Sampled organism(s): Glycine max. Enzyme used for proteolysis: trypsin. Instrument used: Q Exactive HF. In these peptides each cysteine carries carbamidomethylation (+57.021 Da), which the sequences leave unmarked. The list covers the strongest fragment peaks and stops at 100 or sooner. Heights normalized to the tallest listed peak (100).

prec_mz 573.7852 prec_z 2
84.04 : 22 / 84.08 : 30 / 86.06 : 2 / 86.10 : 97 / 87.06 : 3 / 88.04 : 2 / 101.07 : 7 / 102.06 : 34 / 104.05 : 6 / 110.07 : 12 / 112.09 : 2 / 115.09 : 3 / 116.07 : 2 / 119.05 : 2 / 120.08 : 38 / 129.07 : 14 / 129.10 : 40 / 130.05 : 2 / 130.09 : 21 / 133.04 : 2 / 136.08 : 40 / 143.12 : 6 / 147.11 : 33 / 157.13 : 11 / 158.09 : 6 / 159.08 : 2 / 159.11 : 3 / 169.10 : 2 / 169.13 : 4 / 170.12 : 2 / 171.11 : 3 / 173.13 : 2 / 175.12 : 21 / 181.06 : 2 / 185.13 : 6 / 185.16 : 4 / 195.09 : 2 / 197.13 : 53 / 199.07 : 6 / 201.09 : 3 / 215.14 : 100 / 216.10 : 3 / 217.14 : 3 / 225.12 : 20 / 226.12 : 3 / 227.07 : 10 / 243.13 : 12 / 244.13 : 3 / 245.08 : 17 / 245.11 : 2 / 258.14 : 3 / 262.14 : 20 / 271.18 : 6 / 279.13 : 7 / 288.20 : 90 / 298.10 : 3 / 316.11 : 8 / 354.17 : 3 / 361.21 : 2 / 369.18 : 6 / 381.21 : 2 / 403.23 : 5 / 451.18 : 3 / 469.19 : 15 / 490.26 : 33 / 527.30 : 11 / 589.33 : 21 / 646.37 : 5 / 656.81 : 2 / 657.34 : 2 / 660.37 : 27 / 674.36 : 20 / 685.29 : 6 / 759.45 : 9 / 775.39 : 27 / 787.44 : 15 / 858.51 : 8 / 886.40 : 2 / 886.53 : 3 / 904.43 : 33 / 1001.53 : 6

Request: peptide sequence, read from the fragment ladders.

Converting the precursor at m/z 573.7852 (2+) to neutral mass gives 1145.556 Da.

y series (read from the C-terminus; start 19.018, water plus a proton):
y1 175.12: +156.10 = R
y2 288.20: +113.08 = L/I
y3 403.23: +115.03 = D
y4 490.26: +87.03 = S
y5 589.33: +99.07 = V
y6 660.37: +71.04 = A
y7 775.39: +115.02 = D
y8 904.43: +129.04 = E
How far from the last y ion to MH+? 242.13 = perhaps E + L/I, or K + N (order unknown)

These steps get as far as {242.13}EDAVSDLR, leaving the gaps open. Mass does not tell L from I, so L stands for either.

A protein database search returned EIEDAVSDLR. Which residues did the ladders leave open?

242.13: EI, 242.127 by calculation
Peptide mass: 1145.556 Da (calculated).

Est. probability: 99%
Assignments: 175.12 y1 | 288.20 y2 | 403.23 y3 | 490.26 y4 | 589.33 y5 | 660.37 y6 | 775.39 y7 | 904.43 y8 | 243.13 b2 | 158.09 y1-17 | 271.18 y2-17 | 225.12 b2-18 | 354.17 b3-18 | 469.19 b4-18 | 102.06 a1 | 215.14 a2 | 143.12 internal AV-28 | 171.11 internal AV | 227.07 internal ED-18 | 245.08 internal ED | 258.14 internal AVS | 298.10 internal EDA-18 | 316.11 internal EDA | 84.04 immonium E-18 | 86.10 immonium L/I | 88.04 immonium D | 112.09 immonium R-17